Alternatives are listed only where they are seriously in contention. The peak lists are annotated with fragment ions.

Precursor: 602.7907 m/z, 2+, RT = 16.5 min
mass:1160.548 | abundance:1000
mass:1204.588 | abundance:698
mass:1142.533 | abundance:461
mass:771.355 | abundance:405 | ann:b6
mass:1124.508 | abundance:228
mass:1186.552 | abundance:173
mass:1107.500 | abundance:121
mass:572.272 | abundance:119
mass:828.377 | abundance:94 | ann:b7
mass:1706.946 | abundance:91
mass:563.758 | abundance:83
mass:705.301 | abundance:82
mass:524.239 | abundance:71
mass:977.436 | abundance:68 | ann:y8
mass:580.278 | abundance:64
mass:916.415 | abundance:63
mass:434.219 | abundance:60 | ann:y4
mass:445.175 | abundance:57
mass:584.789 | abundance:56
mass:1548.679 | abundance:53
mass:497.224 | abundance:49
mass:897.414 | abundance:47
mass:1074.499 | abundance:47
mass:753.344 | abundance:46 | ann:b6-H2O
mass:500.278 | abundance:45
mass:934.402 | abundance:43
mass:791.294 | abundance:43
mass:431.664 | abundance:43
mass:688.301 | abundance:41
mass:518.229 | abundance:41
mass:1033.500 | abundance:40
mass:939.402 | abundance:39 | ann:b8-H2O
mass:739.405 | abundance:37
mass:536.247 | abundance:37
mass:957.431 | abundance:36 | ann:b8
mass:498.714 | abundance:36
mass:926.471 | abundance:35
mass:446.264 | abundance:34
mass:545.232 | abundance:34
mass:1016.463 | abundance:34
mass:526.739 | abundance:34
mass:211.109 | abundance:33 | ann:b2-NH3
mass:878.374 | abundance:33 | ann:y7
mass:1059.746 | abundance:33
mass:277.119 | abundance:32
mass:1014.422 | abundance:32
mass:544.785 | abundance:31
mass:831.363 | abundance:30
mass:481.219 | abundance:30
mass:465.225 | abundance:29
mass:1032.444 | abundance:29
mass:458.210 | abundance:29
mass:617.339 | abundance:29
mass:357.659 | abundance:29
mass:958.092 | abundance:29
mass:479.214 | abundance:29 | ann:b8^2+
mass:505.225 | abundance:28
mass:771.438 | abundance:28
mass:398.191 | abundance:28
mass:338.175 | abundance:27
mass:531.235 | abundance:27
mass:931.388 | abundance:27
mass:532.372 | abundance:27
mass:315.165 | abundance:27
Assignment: VQVEYKGETK plus an aluminium ion in place of three protons (+23.958 Da), site not determined (confidence 0.90)
Precursor neutral mass: 1203.567 Da

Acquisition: The origin of the sample is Homo sapiens. Sample conditions: material: esophageal biopsy. Proteins were digested with trypsin. Instrument | timsTOF Pro 2.